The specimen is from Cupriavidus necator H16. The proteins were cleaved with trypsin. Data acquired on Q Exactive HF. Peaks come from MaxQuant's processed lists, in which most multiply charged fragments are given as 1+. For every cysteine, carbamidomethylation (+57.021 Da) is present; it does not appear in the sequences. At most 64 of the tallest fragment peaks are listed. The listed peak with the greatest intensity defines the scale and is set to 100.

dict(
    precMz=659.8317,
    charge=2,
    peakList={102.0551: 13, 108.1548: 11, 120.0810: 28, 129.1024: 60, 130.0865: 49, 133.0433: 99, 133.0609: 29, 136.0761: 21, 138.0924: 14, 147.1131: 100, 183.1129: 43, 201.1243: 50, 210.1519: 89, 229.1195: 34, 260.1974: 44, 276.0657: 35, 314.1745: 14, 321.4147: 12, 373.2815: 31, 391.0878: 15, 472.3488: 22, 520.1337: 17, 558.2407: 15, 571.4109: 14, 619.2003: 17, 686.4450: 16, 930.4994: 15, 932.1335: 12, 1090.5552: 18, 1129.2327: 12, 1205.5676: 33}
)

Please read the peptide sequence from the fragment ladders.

For precursor m/z 659.8317 and charge 2+: neutral mass 1317.649 Da.

y ions in order from the C-terminus, measured from water plus a proton (19.018):
y1 147.1131: +128.0953 = K
y2 260.1974: +113.0843 = L/I
y3 373.2815: +113.0841 = L/I
y4 472.3488: +99.0673 = V
y5 571.4109: +99.0621 = V
y6 686.4450: +115.0341 = D
y8 930.4994: +244.0544 = a gap that could be D + E
y10 1205.5676: +275.0682 = a gap that could be C(+57.02) + D
How far from the last y ion to MH+? 113.09 = L/I

Partial sequence: L<275.0682><244.0544>DVVLLK. Leu and Ile weigh the same, so both are written L.

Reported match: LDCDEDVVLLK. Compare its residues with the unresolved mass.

The gap of 275.0682 is DC(cam), calculated 275.058.
The gap of 244.0544 is DE, calculated 244.070.
Peptide mass: 1317.649 Da (calculated).

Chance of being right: 99%
Fragment matches:
m/z 102.0551: imm. E
m/z 129.1024: y1-H2O
m/z 130.0865: y1-NH3
m/z 133.0433: imm. C(cam)
m/z 147.1131: y1
m/z 201.1243: a2
m/z 229.1195: b2
m/z 260.1974: y2
m/z 276.0657: internal-DC
m/z 373.2815: y3
m/z 472.3488: y4
m/z 520.1337: internal-DCDE
m/z 571.4109: y5
m/z 686.4450: y6
m/z 930.4994: y8
m/z 1090.5552: y9
m/z 1205.5676: y10